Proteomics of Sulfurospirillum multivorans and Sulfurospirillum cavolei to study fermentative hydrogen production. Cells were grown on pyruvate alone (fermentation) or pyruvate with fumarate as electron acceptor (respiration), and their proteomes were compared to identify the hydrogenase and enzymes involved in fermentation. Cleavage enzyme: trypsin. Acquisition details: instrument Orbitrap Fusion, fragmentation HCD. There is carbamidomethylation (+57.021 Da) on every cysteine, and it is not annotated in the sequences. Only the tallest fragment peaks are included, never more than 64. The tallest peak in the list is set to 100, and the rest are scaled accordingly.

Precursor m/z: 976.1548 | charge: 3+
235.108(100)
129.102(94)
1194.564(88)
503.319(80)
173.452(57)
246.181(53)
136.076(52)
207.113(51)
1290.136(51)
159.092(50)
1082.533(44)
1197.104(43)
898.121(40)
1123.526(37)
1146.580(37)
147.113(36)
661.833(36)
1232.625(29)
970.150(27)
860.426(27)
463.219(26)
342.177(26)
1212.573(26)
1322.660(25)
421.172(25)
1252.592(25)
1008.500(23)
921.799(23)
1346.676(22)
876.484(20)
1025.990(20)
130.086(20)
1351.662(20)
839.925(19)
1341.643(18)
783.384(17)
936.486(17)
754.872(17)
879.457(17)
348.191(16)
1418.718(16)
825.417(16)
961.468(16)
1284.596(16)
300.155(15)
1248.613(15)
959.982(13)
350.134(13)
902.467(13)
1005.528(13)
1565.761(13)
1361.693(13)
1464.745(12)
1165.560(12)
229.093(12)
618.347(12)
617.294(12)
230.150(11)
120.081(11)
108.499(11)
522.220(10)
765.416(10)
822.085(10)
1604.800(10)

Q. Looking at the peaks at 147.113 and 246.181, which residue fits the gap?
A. Here the gap is 99.068, a match for valine (V) with its residue mass of 99.068.

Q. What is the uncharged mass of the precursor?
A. 2925.443 Da, obtained as 3 × (m/z − 1.00728).

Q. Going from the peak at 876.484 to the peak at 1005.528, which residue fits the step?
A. Measured gap 129.044 versus residue mass 129.043: a match to glutamate (E).

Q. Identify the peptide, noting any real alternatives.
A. YAIDATKLENELGWKADENFDSGIVK [near certain]

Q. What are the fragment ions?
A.
- y1, 147.113
- y2, 246.181
- y5, 503.319
- y6, 618.347
- y7, 765.416
- y8, 879.457
- y9, 1008.500
- y10, 1123.526
- y11, 1194.564
- y12, 1322.660
- y12++, 661.833
- y13++, 754.872
- y14, 1565.761
- y14++, 783.384
- y15++, 839.925
- y17++, 961.468
- y18++, 1025.990
- y19++, 1082.533
- y20++, 1146.580
- y21++, 1197.104
- y22++, 1232.625
- y23++, 1290.136
- y23+++, 860.426
- y24++, 1346.676
- y24+++, 898.121
- y25+++, 921.799
- b2, 235.108
- b3, 348.191
- b4, 463.219
- b8, 876.484
- b9, 1005.528
- b11, 1248.613
- b12, 1361.693
- b13, 1418.718
- b14, 1604.800
- b16++, 902.467
- b17++, 959.982
- b21++, 1212.573
- b23++, 1284.596
- y1-H2O, 129.102
- y1-NH3, 130.086
- b6-H2O, 617.294
- a2, 207.113
- precursor-H2O+++, 970.150
- int. TK, 230.150
- int. AID, 300.155
- int. FDS, 350.134
- immonium F, 120.081
- immonium Y, 136.076
- immonium W, 159.092